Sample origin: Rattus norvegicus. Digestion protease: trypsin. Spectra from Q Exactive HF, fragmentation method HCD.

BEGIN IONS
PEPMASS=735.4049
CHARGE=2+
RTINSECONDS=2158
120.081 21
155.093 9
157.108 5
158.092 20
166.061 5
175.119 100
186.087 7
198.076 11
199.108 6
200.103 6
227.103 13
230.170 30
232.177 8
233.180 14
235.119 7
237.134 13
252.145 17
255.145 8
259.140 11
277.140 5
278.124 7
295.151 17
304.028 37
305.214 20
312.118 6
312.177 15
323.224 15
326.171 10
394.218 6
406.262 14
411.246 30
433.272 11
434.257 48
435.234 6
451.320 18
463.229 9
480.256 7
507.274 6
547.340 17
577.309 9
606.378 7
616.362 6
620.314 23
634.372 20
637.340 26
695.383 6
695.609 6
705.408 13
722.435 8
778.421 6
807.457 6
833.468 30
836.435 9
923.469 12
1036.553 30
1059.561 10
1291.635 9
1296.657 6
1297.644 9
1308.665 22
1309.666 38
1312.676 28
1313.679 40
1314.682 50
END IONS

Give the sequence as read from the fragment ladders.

Given a precursor m/z of 735.4049 and a charge of 2+, the neutral mass equals 1468.795 Da.

y fragments, read from the C-terminus, starting with one water and one proton (19.018):
y1 175.119: +156.101 = R
y2 312.177: +137.058 = H
y3 411.246: +99.069 = V
y5 637.340: +226.094 = maybe E + P; order not shown
y7 836.435: +199.095 = maybe A + Q; order not shown
y8 923.469: +87.034 = S
y9 1036.553: +113.084 = L/I
Whole peptide (MH+) minus the last y ion: 433.25 = E with the terminal +304.21

b ions in order from the N-terminus, measured from a proton (1.007):
b1 434.257: +433.250 = E with the terminal +304.21
b2 547.340: +113.083 = L/I
b3 634.372: +87.032 = S
b4 705.408: +71.036 = A
b5 833.468: +128.060 = Q
b7 1059.561: +226.093 = maybe E + P; order not shown
From the final b ion to the whole peptide (MH+ minus water): 392.23 = a gap (residues unknown)

These singly charged ions give only part of the sequence: (tmtpro)-ELSAQ<gap 226.093>VHR. L = Leu or Ile.

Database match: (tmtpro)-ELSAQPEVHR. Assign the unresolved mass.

PE accounts for the 226.093 gap (calc. 226.095).
Peptide mass: 1468.796 Da (calculated).

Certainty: high
Assigned peaks: 157.108 y1-H2O, 158.092 y1-NH3, 175.119 y1, 199.108 int PE-CO, 200.103 int AQ, 227.103 int PE, 237.134 int VH, 295.151 y2-NH3, 305.214 cleaved tag, 312.177 y2, 326.171 int PEV, 394.218 y3-NH3, 406.262 a1, 411.246 y3, 434.257 b1, 463.229 int PEVH, 547.340 b2, 606.378 a3, 616.362 b3-H2O, 620.314 y5-NH3, 634.372 b3, 637.340 y5, 705.408 b4, 833.468 b5, 836.435 y7, 923.469 y8, 1036.553 y9, 1059.561 b7